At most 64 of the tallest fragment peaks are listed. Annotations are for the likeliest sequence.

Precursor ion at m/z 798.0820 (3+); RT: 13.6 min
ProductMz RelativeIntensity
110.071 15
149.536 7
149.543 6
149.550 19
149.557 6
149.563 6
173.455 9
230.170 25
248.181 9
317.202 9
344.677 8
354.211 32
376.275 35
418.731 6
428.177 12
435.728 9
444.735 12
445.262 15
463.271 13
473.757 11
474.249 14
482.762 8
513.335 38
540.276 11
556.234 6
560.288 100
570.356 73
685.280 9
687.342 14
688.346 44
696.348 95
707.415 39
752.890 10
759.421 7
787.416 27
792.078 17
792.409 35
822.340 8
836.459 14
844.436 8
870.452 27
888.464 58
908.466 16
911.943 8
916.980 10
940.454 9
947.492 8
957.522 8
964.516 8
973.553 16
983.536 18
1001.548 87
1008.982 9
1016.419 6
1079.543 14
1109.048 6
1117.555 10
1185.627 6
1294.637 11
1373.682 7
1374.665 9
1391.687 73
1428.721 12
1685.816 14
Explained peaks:
ion	m/z
y(1) +K(tmt)	376.275
y(2) +H	513.335
y(3) +G	570.356
y(4) +H	707.415
y(4)(2+)	354.211
y(5) +E	836.459
y(5)(2+)	418.731
y(6) +Q	964.516
y(6)(2+)	482.762
y(7) +D	1079.543
y(7)(2+)	540.276
y(9) +SQ	1294.637
y(10) +P	1391.687
y(10)(2+)	696.348
y(11)(2+) +I	752.890
y(14)(2+) +QVT	916.980
b(1) +(tmt)-S	317.202
b(2) +Q	445.262
y(6)-NH3	947.492
y(6)-H2O(2+)	473.757
y(6)-NH3(2+)	474.249
y(10)-H2O	1373.682
y(10)-NH3	1374.665
y(10)-H2O(2+)	687.342
y(13)-NH3(2+)	844.436
y(14)-NH3(2+)	908.466
b(6)-NH3	870.452
b(7)-NH3	983.536
p-NH3(3+)	792.078
int(PSQD)	428.177
int(PSQDQ)	556.234
int(PSQDQE)	685.280
imm(H)	110.071
cleaved tag	230.170
p-NH3(3+) isotope	792.409
Top hit: (tmt)-SQNQVTIPSQDQEHGHK(tmt) via the M+1 peak, 0.90
Formula: C95[13C]8H165N29[15N]2O34 | Intensity explained: 58% | Observed mass: 2391.224 Da (M+1 peak) | Residues the ladder does not order: Q4-T6, S9-Q10

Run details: Material from Homo sapiens was analysed. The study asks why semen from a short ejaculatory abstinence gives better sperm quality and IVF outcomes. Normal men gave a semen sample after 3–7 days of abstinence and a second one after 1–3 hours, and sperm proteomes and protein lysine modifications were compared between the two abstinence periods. Experimental condition: material: sperm from semen; clinical group: normal. Proteins were subjected to digestion with trypsin. MS2 spectra: HCD, acquired on Orbitrap Fusion.